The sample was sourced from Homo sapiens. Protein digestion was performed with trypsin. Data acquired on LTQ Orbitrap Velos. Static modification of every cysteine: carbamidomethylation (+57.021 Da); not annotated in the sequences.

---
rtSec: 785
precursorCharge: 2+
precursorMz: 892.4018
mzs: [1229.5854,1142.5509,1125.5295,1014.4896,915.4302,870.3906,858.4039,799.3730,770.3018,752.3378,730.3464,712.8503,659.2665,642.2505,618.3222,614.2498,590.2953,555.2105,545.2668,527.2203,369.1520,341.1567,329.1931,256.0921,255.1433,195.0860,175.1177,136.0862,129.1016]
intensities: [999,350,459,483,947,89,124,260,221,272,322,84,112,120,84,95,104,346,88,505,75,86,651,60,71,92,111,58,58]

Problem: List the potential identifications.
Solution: ADSSGHSQVGQGQSEGPR, 0.99

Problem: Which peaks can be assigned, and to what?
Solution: 1229.5854 (y12); 915.4302 (y9); 329.1931 (y3); 527.2203 (a6); 1014.4896 (y10); 1125.5295 (y11-NH3); 1142.5509 (y11); 555.2105 (b6); 730.3464 (y7); 799.3730 (y16++); 770.3018 (b8); 858.4039 (y8); 642.2505 (b7); 175.1177 (y1); 614.2498 (a7); 195.0860 (internal-GH); 545.2668 (y5); 369.1520 (internal-SSGH); 255.1433 (y2-NH3); 256.0921 (b3-H2O)

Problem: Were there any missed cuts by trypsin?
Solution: It has none.